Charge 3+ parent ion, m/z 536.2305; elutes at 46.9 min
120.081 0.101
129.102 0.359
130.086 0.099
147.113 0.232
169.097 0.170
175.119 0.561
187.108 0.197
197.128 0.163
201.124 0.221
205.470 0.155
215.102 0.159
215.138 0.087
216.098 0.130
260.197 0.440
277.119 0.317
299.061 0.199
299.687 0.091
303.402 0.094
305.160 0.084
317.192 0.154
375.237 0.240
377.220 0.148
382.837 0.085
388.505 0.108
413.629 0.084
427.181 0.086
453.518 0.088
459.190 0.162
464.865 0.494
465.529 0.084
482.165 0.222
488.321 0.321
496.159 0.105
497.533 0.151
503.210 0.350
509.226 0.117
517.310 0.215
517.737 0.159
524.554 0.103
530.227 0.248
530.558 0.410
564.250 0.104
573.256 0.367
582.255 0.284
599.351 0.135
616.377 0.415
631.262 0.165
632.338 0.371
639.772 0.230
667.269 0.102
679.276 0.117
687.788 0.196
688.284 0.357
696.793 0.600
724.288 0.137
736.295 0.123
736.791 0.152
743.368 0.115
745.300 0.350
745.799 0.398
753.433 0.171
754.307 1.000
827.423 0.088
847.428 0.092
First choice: VDNDENEHQLSLR with a calcium ion in place of two protons (+37.947 Da); the site is not settled
Certainty: 90%
Source protein: Nucleophosmin (NPM1, P06748); Location: 33-45; Organism: Homo sapiens
Labelled peaks: y1 (175.119) | a2 (187.108) | int LS (201.124) | b2 (215.102) | y5-H2O++ (299.687) | y3 (375.237) | y6++ (377.220) | y11+++ (464.865) | y4 (488.321) | b8++ (496.159) | y12+++ (503.210) | y8-NH3++ (509.226) | y8++ (517.737) | precursor-H2O+++ (530.227) | precursor-NH3+++ (530.558) | y9-H2O++ (573.256) | y9++ (582.255) | y5-NH3 (599.351) | y5 (616.377) | y10-NH3++ (631.262) | y10++ (639.772) | y11-H2O++ (687.788) | y11-NH3++ (688.284) | y11++ (696.793) | y12-H2O++ (745.300) | y12-NH3++ (745.799) | y6 (753.433) | y12++ (754.307)

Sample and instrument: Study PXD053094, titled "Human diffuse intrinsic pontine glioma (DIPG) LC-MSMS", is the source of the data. The origin of the sample is Homo sapiens. Conditions of this sample: material: anti-Flag immunoprecipitate from whole-cell lysate; extract: Flag affinity pull-down, SDS-PAGE gel bands. For digestion, trypsin was used. Note that the data were acquired on Q Exactive HF with HCD fragmentation.